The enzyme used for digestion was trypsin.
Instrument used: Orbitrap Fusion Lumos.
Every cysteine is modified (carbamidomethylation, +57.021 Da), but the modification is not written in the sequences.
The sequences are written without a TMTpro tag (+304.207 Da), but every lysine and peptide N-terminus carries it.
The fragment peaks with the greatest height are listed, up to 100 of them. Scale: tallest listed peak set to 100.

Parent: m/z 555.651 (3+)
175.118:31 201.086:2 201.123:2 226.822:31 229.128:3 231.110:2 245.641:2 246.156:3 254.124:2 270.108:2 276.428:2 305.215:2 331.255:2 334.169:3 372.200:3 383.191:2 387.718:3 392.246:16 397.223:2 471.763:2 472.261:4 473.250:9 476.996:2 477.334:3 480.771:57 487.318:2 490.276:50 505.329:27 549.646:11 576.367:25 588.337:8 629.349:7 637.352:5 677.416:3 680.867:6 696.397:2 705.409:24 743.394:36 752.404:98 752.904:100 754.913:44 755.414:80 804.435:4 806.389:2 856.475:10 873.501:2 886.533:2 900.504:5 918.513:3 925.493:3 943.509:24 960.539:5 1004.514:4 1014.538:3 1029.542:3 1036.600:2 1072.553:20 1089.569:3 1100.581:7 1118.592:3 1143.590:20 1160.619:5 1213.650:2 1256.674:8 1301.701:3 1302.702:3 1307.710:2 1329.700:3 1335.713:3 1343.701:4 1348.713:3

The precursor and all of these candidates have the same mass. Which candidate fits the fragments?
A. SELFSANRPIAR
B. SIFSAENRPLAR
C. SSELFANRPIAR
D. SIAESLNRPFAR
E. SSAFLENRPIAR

D, namely SIAESLNRPFAR. Count of matched b and y ions: 4 for A, 6 for B, 4 for C, 15 for D and 4 for E.

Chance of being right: 0.99
Peak identities:
m/z 480.77: y8++
m/z 490.28: y4+
m/z 743.39: y6-NH3+
m/z 175.12: y1+
m/z 505.33: b2+
m/z 576.37: b3+
m/z 705.41: b4+
m/z 943.51: y8-NH3+
m/z 1143.59: y10-NH3+
m/z 1072.55: y9-NH3+
m/z 392.25: b1+
m/z 549.65: parent-H2O+++
m/z 856.48: y7-NH3+
m/z 473.25: y4-NH3+
m/z 1256.67: y11-NH3+
m/z 588.34: b8++
m/z 629.35: y5-NH3+
m/z 960.54: y8+
m/z 637.35: y11++
m/z 1160.62: y10+
m/z 472.26: y8-NH3++
m/z 246.16: y2+
m/z 372.20: y6-NH3++
m/z 229.13: y2-NH3+
m/z 1089.57: y9+
m/z 677.42: a4+
m/z 477.33: a2+
m/z 201.09: internal-AE
m/z 487.32: b2-H2O+
m/z 245.64: y4++
m/z 873.50: y7+
m/z 471.76: y8-H2O++
m/z 305.22: intact tag
m/z 201.12: internal-SL